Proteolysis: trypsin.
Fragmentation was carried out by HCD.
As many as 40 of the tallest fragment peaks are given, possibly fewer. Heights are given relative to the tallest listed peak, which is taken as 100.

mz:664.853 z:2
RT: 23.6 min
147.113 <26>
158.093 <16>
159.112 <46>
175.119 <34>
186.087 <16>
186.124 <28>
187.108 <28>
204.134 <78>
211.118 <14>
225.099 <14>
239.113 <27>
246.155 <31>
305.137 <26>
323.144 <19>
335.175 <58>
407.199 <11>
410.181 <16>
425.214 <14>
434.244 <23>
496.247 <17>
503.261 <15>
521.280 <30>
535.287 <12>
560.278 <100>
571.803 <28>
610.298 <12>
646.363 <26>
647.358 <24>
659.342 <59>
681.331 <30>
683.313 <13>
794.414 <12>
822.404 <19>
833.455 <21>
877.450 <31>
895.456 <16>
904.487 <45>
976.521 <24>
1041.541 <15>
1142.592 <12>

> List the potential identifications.
* SVTHANALTVMGK [0.99]

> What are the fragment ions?
147.113 -> y1, 158.093 -> internal-AN-CO, 159.112 -> a2, 186.087 -> internal-AN, 186.124 -> y2-H2O, 187.108 -> b2, 204.134 -> y2, 211.118 -> internal-TH-CO, 239.113 -> internal-TH, 323.144 -> internal-HAN, 335.175 -> y3, 407.199 -> b4-H2O, 425.214 -> b4, 434.244 -> y4, 496.247 -> b5, 521.280 -> y10(2+), 535.287 -> y5, 571.803 -> y11(2+), 610.298 -> b6, 681.331 -> b7, 794.414 -> b8, 833.455 -> y8, 877.450 -> b9-H2O, 895.456 -> b9, 904.487 -> y9, 976.521 -> b10-H2O, 1041.541 -> y10, 1142.592 -> y11

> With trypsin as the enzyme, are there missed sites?
None present.